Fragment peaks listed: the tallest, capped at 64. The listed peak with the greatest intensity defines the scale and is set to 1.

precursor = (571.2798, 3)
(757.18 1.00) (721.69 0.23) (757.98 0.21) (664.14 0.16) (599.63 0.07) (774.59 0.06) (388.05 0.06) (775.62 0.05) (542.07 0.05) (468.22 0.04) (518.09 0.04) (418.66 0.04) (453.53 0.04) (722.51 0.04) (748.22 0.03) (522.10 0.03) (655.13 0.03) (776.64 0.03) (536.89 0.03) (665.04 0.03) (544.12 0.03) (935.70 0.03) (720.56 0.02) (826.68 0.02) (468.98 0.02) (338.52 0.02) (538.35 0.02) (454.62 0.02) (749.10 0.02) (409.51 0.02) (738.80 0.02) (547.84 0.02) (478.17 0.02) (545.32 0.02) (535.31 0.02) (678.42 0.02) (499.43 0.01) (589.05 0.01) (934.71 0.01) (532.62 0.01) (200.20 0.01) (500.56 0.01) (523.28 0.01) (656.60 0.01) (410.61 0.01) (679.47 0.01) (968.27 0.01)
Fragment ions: 388.05 y3, 453.53 y8^2, 518.09 y9^2, 599.63 y10^2, 664.14 y11^2, 721.69 y12^2, 757.18 y13^2
Candidate sequences:
* AKADEYETELSSRGR [99%]
Mods: none | Molecular formula: C70H114N22O28 | Monoisotopic mass: 1710.8173 Da | Precursor error: +0.2 ppm | Backbone bonds with an ion: 7 of 14 | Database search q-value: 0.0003 | Protein match: NADPH-dependent F420 reductase (npdG, A0A558GCE4) | Protein's organism: Haloferax volcanii | Measured neutral mass: 1710.818 Da

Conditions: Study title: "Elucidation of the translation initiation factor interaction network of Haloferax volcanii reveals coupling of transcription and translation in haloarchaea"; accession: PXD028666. Origin (species): Haloferax volcanii. Sample conditions: material: cytoplasmic extract, nickel affinity eluate; extract: His6-tag co-affinity isolation, tryptic digest. The proteins had been digested by trypsin. MS/MS on LTQ Orbitrap Velos, fragmentation by CID. Fragment tolerance: 0.5 m/z.